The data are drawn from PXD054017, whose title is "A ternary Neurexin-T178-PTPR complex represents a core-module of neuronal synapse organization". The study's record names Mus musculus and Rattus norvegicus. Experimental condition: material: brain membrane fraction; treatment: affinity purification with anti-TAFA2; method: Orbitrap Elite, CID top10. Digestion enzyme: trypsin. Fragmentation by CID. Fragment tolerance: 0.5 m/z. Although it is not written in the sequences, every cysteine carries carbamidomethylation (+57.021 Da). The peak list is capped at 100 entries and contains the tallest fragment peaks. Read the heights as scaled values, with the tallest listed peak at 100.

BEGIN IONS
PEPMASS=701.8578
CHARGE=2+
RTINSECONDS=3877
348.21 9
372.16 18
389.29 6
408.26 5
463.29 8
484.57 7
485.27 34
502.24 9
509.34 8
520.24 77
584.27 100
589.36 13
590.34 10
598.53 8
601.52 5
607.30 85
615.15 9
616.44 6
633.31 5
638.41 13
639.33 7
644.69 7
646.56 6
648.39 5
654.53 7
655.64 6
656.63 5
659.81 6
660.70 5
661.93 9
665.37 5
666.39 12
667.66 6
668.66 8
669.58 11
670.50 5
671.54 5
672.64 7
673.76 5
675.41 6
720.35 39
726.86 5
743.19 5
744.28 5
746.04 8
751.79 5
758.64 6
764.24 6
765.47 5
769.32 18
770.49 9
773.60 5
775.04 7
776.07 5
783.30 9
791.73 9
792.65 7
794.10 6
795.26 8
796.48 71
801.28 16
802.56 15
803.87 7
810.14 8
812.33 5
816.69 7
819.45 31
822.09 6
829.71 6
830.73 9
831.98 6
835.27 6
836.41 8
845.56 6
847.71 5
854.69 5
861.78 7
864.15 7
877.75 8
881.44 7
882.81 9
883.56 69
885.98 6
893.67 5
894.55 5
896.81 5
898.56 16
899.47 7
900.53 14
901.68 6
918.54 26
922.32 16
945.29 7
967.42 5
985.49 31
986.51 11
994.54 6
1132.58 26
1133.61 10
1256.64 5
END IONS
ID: [+27.9949]-VDEIVVLSGDNSK (90%)
PTMs: formylation on the N-terminus
Molecular formula: C59H99N15O24
Calculated monoisotopic mass: 1401.6987 Da
Precursor error: +1.6 ppm
Share of listed intensity explained: 50%
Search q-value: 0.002
Observed mass: 1401.701 Da
Residues whose order the peaks leave open: D2-E3, N11-S12
Identified fragments:
584.27: b5
607.30: y6
520.24: y5
796.48: b7
883.56: b8
720.35: y7
485.27: b4
819.45: y8
918.54: y9
372.16: b3
900.53: y9-H2O
589.36: y6-H2O
638.41: y12++
502.24: y5-H2O
348.21: y3
463.29: y4
901.68: y9-H2O isotope
665.37: b6-H2O
1256.64: b12